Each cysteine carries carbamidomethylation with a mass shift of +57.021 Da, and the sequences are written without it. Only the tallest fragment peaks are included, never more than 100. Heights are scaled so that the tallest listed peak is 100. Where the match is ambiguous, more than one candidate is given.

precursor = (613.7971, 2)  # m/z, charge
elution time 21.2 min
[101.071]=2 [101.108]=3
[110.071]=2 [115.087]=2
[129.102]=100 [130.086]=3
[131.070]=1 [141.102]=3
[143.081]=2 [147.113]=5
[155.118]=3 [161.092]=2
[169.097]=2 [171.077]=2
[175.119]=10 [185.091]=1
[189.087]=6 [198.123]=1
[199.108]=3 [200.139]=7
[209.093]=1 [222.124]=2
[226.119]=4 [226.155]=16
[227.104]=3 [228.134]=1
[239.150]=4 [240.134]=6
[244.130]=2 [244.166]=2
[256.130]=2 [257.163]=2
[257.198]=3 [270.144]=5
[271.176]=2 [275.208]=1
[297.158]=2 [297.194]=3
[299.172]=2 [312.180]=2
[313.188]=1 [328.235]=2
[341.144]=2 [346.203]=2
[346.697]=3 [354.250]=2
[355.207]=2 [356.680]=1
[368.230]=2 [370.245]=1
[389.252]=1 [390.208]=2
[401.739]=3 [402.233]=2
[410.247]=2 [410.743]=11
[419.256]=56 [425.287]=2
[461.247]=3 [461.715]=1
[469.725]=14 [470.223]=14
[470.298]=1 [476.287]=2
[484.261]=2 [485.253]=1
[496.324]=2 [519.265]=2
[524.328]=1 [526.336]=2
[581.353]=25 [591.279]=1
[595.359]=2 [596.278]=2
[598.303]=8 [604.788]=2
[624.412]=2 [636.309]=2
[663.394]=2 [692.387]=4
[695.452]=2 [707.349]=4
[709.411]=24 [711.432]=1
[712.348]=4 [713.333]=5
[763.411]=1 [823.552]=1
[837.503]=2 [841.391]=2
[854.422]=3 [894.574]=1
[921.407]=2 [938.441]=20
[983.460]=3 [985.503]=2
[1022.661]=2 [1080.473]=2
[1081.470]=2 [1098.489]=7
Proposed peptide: KDEFACSNKK
Posterior probability: 0.90
Mods: only the fixed ones
Molecular formula: C51H83N15O18S
Cleavages seen: 9 of 9
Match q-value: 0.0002
Stretches of unproven order: none
Fragment assignments: y1 (147.113); y2 (275.208); y3 (389.252); y4 (476.287); y5 (636.309); y6 (707.349); y7 (854.422); y8 (983.460); y9 (1098.489); b2 (244.130); b5 (591.279); b9 (1080.473); y1-H2O (129.102); y1-NH3 (130.086); y2-H2O (257.198); y9-NH3 (1081.470); b2-H2O (226.119); b2-NH3 (227.104); a1 (101.108); precursor-H2O++ (604.788)
Likely interfering peptide: TSVPENHAQSR [z=2] - y1 (175.119); b2 (189.087); y3 (390.208); y4 (461.247); y5 (598.303); y6 (712.348); y7 (841.391); y8 (938.441)

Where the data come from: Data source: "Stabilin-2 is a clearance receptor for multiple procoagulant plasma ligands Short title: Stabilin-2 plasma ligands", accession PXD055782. The biological material was derived from Homo sapiens. Sample conditions: material: cultured cells incubated with human plasma; treatment: human plasma and biotin (TurboID proximity labeling); extract: streptavidin pull-down of biotinylated proteins. Enzymatic digestion was performed using trypsin. The measurements used Q Exactive as the mass spectrometer and HCD for fragmentation.